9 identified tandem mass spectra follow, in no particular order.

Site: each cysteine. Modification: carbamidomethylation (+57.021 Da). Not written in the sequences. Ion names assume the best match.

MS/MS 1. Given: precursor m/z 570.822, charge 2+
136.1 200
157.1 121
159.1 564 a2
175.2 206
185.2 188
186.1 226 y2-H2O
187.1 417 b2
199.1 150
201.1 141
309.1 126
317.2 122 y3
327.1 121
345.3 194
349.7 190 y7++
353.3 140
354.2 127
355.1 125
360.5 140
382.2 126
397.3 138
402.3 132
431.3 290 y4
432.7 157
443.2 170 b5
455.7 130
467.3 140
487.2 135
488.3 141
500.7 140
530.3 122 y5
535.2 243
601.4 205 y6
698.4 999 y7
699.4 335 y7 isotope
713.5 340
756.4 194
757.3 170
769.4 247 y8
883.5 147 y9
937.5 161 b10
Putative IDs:
* SVANAPAVNLGK | 99%
PTMs: none | Chemical formula: C49H85N15O16 | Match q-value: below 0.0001 | Taxon: Trichodesmium erythraeum | Observed mass: 1139.629 Da

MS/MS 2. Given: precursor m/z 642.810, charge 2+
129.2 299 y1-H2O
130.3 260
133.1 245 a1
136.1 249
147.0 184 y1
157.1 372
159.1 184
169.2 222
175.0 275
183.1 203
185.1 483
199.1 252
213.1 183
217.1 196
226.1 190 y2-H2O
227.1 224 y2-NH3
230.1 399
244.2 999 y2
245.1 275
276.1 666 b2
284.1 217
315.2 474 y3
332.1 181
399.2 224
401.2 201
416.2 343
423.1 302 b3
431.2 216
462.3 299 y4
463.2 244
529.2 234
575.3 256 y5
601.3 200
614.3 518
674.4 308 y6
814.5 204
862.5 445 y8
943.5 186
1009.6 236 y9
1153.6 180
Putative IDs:
* CDFGMVLFAPK | 99%
PTMs: only the fixed ones | Chemical formula: C59H89N13O15S2 | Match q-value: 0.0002 | Taxon: Trichodesmium erythraeum | Observed mass: 1283.605 Da

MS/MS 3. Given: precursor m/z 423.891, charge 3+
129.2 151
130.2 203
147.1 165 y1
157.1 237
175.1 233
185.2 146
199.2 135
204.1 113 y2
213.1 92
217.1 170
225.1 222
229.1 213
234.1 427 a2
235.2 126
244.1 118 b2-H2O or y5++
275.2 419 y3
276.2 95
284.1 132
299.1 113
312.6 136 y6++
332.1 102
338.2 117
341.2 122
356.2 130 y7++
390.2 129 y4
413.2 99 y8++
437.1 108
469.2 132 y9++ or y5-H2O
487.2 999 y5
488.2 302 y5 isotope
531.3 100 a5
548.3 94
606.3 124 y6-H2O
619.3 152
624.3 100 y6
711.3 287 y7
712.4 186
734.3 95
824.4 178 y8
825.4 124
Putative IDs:
* NFAIISHPDAGK | 99%
PTMs: none | Chemical formula: C57H88N16O17 | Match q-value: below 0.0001 | Taxon: Trichodesmium erythraeum | Observed mass: 1268.651 Da

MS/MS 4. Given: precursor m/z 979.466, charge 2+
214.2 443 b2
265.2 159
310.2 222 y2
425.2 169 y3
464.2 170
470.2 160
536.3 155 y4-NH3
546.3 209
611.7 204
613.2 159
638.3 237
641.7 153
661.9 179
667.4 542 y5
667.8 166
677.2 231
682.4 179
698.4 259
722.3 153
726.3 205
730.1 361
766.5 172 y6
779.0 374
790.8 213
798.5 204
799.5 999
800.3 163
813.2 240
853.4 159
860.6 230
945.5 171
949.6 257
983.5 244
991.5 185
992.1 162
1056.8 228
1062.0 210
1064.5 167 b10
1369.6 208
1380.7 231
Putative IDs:
* VNYTTANQTAQVNQDYK | 90%
PTMs: none | Chemical formula: C83H128N24O31 | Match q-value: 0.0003 | Observed mass: 1956.917 Da

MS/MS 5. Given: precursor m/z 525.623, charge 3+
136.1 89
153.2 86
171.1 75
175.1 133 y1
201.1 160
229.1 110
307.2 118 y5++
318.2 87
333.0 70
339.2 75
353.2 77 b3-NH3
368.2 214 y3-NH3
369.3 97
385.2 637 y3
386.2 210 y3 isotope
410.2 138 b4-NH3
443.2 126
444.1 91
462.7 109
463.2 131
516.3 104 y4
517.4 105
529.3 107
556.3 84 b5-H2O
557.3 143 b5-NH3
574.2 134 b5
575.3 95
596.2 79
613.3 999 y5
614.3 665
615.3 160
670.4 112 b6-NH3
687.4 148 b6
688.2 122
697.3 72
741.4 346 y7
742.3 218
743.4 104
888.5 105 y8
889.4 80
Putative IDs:
* QLQGFLFGAPMPIR | 99%
PTMs: none | Chemical formula: C74H115N19O17S | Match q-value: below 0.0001 | Taxon: Trichodesmium erythraeum | Observed mass: 1573.847 Da

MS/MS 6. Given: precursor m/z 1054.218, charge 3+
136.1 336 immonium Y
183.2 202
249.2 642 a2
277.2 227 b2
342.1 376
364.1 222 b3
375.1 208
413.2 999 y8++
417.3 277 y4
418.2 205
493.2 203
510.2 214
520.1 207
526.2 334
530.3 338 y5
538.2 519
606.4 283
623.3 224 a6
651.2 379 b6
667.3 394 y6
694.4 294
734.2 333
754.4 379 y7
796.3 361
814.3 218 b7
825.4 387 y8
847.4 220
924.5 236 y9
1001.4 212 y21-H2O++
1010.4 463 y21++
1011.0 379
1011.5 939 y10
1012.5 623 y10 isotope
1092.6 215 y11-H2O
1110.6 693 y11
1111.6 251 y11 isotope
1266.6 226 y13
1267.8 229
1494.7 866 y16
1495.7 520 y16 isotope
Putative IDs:
* IYSGDDYLTLPLMAIGGNGVVSVASHLVGNK | 99%
PTMs: none | Chemical formula: C141H226N36O44S | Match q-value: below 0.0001 | Taxon: Trichodesmium erythraeum | Observed mass: 3159.632 Da

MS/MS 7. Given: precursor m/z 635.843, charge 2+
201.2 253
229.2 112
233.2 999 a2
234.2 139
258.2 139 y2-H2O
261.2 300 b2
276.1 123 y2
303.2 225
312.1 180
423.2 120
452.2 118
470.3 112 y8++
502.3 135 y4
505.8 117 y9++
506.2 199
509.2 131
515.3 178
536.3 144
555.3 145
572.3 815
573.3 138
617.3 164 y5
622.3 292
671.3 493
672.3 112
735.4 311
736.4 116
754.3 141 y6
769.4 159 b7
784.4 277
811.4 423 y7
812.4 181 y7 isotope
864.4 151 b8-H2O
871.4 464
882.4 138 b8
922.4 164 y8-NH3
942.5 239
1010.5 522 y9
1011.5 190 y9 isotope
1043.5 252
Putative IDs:
* FIAQGHDLIEK | 99%
PTMs: none | Chemical formula: C58H91N15O17 | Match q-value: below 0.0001 | Taxon: Trichodesmium erythraeum | Observed mass: 1269.671 Da

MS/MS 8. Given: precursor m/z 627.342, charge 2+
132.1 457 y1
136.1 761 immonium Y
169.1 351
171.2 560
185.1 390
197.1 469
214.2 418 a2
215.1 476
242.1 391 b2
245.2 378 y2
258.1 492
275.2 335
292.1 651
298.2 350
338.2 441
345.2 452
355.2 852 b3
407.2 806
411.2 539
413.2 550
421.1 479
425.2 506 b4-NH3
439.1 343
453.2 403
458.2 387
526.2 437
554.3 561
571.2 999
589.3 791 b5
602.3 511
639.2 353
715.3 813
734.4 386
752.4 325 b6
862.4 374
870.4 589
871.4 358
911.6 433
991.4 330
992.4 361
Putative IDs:
* QLLSFYQELL | 99%
PTMs: none | Chemical formula: C60H92N12O17 | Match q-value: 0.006 | Taxon: Trichodesmium erythraeum | Observed mass: 1252.669 Da

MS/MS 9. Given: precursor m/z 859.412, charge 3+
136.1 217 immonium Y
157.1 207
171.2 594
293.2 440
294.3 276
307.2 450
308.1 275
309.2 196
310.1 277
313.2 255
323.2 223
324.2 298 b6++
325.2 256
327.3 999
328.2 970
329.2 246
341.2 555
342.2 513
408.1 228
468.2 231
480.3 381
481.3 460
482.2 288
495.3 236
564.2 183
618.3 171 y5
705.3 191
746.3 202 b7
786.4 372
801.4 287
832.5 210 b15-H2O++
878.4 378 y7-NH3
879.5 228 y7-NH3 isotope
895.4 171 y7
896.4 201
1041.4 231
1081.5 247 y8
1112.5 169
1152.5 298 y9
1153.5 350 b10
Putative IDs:
* FPTEATVYEDASIAWNYLTQEK | 90%
PTMs: none | Chemical formula: C118H170N26O39 | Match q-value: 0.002 | Taxon: Trichodesmium erythraeum | Observed mass: 2575.214 Da

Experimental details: organism=Trichodesmium erythraeum IMS101. Sample conditions: strain: IMS101. Proteolysis was carried out with trypsin. What were the spectra measured on? Orbitrap Fusion. Expect fragment mass errors of up to 0.5 m/z.